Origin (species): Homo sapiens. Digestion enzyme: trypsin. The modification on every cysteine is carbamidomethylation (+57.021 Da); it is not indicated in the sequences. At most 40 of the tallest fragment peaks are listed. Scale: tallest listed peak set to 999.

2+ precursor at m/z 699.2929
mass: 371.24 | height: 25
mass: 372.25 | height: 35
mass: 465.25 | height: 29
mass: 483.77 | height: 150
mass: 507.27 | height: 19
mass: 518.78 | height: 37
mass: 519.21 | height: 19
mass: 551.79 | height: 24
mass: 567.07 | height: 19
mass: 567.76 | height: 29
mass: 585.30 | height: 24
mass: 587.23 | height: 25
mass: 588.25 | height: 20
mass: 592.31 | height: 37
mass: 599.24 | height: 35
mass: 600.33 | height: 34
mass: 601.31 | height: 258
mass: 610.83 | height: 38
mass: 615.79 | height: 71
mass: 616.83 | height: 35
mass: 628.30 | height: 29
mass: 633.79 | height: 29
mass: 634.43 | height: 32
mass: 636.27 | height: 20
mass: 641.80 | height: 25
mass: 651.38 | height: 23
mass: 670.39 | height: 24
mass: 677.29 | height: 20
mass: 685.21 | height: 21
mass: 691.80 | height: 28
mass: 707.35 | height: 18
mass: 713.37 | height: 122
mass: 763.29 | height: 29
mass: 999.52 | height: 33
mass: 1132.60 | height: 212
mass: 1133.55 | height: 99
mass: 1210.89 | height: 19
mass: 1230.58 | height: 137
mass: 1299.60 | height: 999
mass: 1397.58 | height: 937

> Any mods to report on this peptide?
Yes. Reportable: phosphorylation on S1 and phosphorylation on S3.

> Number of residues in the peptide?
A total of 11 residues.

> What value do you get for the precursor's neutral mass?
1396.571 Da, where the mass equals 2 times (m/z − 1.00728).

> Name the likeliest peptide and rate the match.
S(+79.97)PS(+79.97)PRPNMPVR
Chance of being right: 99%

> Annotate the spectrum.
y3	371.24
y6	713.37
y8++	483.77
y9	1133.55
y10	1230.58
y10++	615.79
b5	685.21
y10-H3PO4	1132.60
b5-H3PO4	587.23
p	1397.58